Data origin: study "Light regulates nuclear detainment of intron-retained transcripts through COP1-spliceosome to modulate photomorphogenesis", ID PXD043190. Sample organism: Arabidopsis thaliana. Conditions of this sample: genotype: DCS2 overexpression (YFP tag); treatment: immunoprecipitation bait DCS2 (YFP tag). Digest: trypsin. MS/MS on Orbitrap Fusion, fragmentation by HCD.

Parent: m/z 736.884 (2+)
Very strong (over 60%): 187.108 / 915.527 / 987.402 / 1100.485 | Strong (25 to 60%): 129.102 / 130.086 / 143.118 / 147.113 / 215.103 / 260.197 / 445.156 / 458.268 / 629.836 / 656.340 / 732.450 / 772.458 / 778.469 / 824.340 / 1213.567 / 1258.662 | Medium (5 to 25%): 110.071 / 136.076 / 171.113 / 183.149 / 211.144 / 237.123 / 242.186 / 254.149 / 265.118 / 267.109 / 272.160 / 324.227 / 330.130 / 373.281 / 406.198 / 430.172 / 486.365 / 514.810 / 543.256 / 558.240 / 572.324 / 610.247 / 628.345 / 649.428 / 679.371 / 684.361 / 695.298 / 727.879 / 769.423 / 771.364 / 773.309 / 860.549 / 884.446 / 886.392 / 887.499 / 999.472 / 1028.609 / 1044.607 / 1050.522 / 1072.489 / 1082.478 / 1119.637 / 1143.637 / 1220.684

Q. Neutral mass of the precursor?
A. Multiplying (m/z − 1.00728) by 2 gives a neutral mass of 1471.753 Da.

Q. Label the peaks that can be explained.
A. y1+ +K (147.113) | y2+ +L (260.197) | y3+ +L (373.281) | y4+ +L (486.365) | y5+ +Y (649.428) | y6+ +E (778.469) | y7+ +H (915.527) | y7++ (458.268) | y8+ +I (1028.609) | y8++ (514.810) | y9+ +D (1143.637) | y9++ (572.324) | y10+ +D (1258.662) | y10++ (629.836) | y11++ +V (679.371) | b2+ +DV (215.103) | b3+ +D (330.130) | b4+ +D (445.156) | b5+ +I (558.240) | b6+ +H (695.298) | b7+ +E (824.340) | b8+ +Y (987.402) | b9+ +L (1100.485) | b10+ +L (1213.567) | y1-H2O+ (129.102) | y1-NH3+ (130.086) | y2-H2O+ (242.186) | b9-H2O+ (1082.478) | a2+ (187.108) | a9+ (1072.489) | precursor-H2O++ (727.879) | HE internal (267.109) | EYL internal (406.198) | HEY internal (430.172) | IHEY internal (543.256) | Imm-H (110.071) | Imm-Y (136.076)

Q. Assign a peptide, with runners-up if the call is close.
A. DVDDIHEYLLLK
Estimated confidence: confident
Other possibilities: none close

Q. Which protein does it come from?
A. Putative DEAD-box ATP-dependent RNA helicase 43 (RH43, Q9SZB4), residues 360 to 371 (other genes whose proteins hold it: 6).

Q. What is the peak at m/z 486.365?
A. The ion observed at m/z 486.365 is y4+. It represents the last 4 residues (LLLK), charge 1+.

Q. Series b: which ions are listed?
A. b2, b3, b4, b5, b6, b7, b8, b9 and b10.